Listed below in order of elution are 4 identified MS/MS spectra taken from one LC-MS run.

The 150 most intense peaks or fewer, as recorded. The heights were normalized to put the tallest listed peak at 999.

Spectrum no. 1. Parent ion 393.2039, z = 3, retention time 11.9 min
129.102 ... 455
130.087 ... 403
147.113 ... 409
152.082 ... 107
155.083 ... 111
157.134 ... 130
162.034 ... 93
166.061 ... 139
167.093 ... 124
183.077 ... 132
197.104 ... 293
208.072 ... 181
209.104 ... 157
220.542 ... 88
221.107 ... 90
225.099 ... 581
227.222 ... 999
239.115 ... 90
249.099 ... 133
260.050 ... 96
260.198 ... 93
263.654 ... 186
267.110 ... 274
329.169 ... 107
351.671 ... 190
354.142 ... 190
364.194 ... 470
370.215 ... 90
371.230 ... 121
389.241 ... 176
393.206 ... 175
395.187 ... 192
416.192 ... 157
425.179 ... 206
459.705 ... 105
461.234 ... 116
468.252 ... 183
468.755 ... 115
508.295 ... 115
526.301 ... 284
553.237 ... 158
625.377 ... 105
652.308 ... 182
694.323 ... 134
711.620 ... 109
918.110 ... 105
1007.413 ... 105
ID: SHEAQVHELK (99%)
PTMs: none
Precursor error: +1.0 ppm
Intensity explained: 60%
Protein: Myosin-11 isoform X1 (myh11b, A0A8M6Z539)
Location: 1206-1215
Organism: Danio rerio
Annotation:
y1	147.113
y2	260.198
y3	389.241
y4	526.301
y4(2+)	263.654
y9(3+)	364.194
b2	225.099
b3	354.142
b4	425.179
b5	553.237
b6	652.308
b7(2+)	395.187
b8(2+)	459.705
y1-18	129.102
y1-17	130.087
y3-18	371.230
y4-18	508.295
y8-18(2+)	468.252
a2	197.104
parent(3+)	393.206
internal HE-28	239.115
internal HE-18	249.099
internal HE	267.110
y8-18(2+)+i	468.755

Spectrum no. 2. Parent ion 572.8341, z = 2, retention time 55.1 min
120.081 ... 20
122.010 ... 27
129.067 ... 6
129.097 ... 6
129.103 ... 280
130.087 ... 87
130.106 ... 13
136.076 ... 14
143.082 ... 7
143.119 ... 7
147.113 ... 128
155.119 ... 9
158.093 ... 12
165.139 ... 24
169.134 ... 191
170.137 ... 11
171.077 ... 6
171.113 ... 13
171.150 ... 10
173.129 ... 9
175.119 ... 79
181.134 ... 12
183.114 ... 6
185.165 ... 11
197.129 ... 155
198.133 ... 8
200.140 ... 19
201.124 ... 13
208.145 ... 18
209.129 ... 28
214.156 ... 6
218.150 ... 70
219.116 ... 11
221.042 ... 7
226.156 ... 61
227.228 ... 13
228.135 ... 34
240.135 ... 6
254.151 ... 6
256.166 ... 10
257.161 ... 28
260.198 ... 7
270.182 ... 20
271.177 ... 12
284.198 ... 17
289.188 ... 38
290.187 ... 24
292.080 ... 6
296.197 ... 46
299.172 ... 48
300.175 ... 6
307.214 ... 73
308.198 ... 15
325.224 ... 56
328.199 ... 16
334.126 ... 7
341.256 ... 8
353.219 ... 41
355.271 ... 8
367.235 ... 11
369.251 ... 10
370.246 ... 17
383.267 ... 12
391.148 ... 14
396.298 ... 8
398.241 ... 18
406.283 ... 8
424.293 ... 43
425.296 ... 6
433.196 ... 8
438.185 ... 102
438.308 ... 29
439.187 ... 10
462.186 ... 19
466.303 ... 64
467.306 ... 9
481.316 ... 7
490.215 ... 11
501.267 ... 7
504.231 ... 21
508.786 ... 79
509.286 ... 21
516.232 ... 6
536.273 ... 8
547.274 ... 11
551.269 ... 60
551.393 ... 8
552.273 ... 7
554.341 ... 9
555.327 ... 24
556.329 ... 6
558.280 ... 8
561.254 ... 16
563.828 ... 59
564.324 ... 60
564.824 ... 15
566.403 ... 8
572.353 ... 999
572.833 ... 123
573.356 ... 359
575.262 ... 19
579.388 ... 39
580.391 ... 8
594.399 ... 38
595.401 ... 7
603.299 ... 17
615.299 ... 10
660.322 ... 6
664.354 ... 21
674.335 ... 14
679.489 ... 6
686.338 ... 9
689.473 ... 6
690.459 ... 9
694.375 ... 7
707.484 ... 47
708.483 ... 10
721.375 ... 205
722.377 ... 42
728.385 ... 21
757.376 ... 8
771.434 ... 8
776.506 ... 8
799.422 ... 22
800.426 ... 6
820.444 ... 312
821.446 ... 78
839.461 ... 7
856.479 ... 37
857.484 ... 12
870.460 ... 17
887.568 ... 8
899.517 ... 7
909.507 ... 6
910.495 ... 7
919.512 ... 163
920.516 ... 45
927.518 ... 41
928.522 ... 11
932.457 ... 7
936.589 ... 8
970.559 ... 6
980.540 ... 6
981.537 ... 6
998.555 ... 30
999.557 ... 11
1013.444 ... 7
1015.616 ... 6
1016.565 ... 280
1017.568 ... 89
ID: KPVVGLIC[+45.9877]AAK (90%)
Annotation:
y1	147.113
y2	218.150
y3	289.188
y4	438.185
y5	551.269
y6	664.354
y7	721.375
y8	820.444
y9	919.512
y10	1016.565
y10(2+)	508.786
b2	226.156
b3	325.224
b4	424.293
b5	481.316
b6	594.399
b7	707.484
b8	856.479
b9	927.518
b10	998.555
y1-18	129.103
y1-17	130.087
y2-18	200.140
y2-17	201.124
y3-18	271.177
b2-18	208.145
b2-17	209.129
b3-18	307.214
b3-17	308.198
b4-18	406.283
b7-18	689.473
b7-17	690.459
b8-17	839.461
b9-18	909.507
b9-17	910.495
b10-18	980.540
a4	396.298
a6	566.403
a7	679.489
a9	899.517
a10	970.559
parent-18(2+)	563.828
parent-17(2+)	564.324
parent(2+)	572.833
internal AA	143.082
internal GL-28	143.119
internal PV-28	169.134
internal GL	171.113
internal PV	197.129
internal C[+45.9877]A	221.042
internal VVG	256.166
internal VGL	270.182
internal GLI	284.198
internal C[+45.9877]AA	292.080
internal PVV	296.197
internal IC[+45.9877]A	334.126
internal PVVG	353.219
internal VVGL	369.251
internal VGLI	383.267
internal GLIC[+45.9877]	433.196
internal PVVGL	466.303
internal PVVGLI	579.388
y1-18+i	130.106
internal PV-28+i	170.137
internal PV+i	198.133
b4+i	425.296
y4+i	439.187
internal PVVGL+i	467.306
y10(2+)+i	509.286
y5+i	552.273
parent-17(2+)+i	564.824
internal PVVGLI+i	580.391
b6+i	595.401
b7+i	708.483
y7+i	722.377
y8+i	821.446
b8+i	857.484
y9+i	920.516
b9+i	928.522
b10-18+i	981.537
b10+i	999.557
y10+i	1017.568

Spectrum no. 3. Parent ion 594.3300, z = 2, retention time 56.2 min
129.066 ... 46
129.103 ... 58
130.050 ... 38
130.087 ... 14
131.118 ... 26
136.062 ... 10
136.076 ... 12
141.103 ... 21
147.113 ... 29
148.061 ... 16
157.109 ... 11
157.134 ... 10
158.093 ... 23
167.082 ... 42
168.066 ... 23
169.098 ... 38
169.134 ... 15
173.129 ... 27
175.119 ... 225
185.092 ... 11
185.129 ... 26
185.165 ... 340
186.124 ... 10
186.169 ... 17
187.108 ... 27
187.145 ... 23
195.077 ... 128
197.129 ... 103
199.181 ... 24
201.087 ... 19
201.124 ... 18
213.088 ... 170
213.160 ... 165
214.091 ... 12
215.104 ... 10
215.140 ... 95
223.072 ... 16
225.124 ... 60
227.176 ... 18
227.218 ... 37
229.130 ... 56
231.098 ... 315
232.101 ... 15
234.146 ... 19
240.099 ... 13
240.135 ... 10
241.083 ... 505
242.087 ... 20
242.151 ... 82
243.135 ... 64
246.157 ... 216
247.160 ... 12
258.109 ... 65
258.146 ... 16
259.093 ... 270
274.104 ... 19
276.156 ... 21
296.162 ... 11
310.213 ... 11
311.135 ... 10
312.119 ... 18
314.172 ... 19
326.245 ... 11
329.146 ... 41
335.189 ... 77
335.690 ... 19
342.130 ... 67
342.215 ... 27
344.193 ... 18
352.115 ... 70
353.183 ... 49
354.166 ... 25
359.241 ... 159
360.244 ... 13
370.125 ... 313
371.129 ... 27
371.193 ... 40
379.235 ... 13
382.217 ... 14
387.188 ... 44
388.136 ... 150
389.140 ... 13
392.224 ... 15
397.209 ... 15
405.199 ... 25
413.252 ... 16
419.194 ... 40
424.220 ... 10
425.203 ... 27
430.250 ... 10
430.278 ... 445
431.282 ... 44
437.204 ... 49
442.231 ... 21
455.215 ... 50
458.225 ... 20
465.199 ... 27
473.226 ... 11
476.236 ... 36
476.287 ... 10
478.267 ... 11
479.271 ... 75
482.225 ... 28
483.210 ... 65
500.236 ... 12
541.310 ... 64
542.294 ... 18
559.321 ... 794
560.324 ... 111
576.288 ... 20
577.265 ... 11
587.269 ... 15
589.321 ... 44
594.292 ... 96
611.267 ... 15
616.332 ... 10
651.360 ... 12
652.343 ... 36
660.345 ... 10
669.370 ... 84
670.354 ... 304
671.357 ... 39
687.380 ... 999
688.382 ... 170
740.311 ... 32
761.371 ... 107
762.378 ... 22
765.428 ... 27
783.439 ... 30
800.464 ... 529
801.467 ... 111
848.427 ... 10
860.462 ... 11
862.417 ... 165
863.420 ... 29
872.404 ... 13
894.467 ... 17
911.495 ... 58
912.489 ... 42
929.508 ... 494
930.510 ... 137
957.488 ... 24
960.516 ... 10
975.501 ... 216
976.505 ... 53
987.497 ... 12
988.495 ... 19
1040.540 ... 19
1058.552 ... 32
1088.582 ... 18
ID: VILTGDLAEEK (90%)
PTMs: none
Precursor error: +0.8 ppm
Intensity explained: 13%
Protein: Sortilin isoform X1 (sort1a, A0AA52ZCQ2)
Location: 166-176
Organism: Danio rerio
Annotation:
y1	147.113
y2	276.156
y3	405.199
y4	476.236
y5	589.321
y7	761.371
y8	862.417
y9	975.501
y10	1088.582
b2	213.160
b3	326.245
y1-18	129.103
y1-17	130.087
y2-18	258.146
y3-18	387.188
y4-18	458.225
y9-18	957.488
a2	185.165
a2+i	186.169
y7+i	762.378
y8+i	863.420
y9+i	976.505
Probable second peptide in the scan: EEELQEALAR (2+), giving y1 175.119, y2 246.157, b2 259.093, y3 359.241, b3 388.136, y4 430.278, y5 559.321, y6 687.380, y7 800.464, y8 929.508, y9 1058.552

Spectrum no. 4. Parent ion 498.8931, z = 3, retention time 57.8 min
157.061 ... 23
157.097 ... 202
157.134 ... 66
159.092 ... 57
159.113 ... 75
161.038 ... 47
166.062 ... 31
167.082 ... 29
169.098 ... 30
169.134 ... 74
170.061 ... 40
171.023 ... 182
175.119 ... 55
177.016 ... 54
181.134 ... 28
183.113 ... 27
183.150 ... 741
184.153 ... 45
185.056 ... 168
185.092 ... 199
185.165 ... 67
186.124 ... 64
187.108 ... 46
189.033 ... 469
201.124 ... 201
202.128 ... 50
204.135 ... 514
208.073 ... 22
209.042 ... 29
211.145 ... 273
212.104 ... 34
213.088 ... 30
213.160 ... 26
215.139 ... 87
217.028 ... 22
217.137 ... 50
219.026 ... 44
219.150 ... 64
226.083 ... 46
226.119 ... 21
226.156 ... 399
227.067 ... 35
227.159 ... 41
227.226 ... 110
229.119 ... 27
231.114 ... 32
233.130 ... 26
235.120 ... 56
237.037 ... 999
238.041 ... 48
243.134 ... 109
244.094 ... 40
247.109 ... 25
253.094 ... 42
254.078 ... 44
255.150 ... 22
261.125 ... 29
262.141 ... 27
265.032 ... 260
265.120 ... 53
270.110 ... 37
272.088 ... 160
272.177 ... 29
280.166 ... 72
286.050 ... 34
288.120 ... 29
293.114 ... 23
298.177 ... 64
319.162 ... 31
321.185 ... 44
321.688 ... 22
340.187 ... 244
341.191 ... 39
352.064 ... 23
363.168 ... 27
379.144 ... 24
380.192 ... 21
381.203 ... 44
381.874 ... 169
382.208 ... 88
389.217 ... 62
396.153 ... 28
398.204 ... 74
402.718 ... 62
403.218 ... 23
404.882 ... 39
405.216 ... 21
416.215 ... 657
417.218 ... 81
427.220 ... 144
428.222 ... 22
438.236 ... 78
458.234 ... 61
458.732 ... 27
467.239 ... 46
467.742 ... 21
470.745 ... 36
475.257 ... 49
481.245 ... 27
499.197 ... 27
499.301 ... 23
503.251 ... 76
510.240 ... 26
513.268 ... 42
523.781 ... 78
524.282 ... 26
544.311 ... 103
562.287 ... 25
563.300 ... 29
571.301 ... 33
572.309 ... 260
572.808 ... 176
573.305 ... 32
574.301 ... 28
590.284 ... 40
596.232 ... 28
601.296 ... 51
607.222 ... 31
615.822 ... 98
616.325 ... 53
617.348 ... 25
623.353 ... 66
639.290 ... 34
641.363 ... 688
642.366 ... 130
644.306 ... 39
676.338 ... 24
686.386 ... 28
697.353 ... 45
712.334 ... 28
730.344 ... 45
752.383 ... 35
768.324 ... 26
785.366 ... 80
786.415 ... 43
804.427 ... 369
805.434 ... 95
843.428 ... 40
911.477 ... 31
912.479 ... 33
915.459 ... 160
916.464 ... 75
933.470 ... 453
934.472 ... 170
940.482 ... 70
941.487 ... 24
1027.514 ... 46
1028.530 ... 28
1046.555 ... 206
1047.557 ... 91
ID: DC[+45.9877]SPIEYPKPDGK (90%)
Protein: Electron transfer flavoprotein-ubiquinone oxidoreductase (etfdh, Q66I16)
Location: 501-513
Organism: Danio rerio
Annotation:
y2	204.135
y3	319.162
y4	416.215
y5	544.311
y6	641.363
y6(2+)	321.185
y7	804.427
y7(2+)	402.718
y8	933.470
y8(2+)	467.239
y9	1046.555
y9(2+)	523.781
y10(2+)	572.309
y10(3+)	381.874
y11(2+)	615.822
b2	265.032
b3	352.064
y2-18	186.124
y2-17	187.108
y4-18	398.204
y6-18	623.353
y7-18	786.415
y8-18	915.459
y8-18(2+)	458.234
y10-18(2+)	563.300
a2	237.037
internal SP-28	157.097
internal SP-18	167.082
internal PI-28	183.150
internal SP	185.092
internal PI	211.145
internal PD	213.088
internal IE-28	215.139
internal PK	226.156
internal YP-28	233.130
internal IE	243.134
internal YP	261.125
internal EY-28	265.120
internal PDG	270.110
internal SPI-18	280.166
internal EY	293.114
internal SPI	298.177
internal PIE	340.187
internal YPK	389.217
internal SPIE	427.220
internal PKPD	438.236
internal PIEY	503.251
internal PI-28+i	184.153
internal PK+i	227.159
a2+i	238.041
y6(2+)+i	321.688
internal PIE+i	341.191
y10(3+)+i	382.208
y7(2+)+i	403.218
y4+i	417.218
internal SPIE+i	428.222
y8-18(2+)+i	458.732
y8(2+)+i	467.742
y9(2+)+i	524.282
y10(2+)+i	572.808
y10(2+)+2i	573.305
y11(2+)+i	616.325
y6+i	642.366
y7+i	805.434
y8-18+i	916.464
y8+i	934.472
y9+i	1047.557

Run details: Species sampled: Danio rerio. Protease: trypsin. Fragmented by HCD.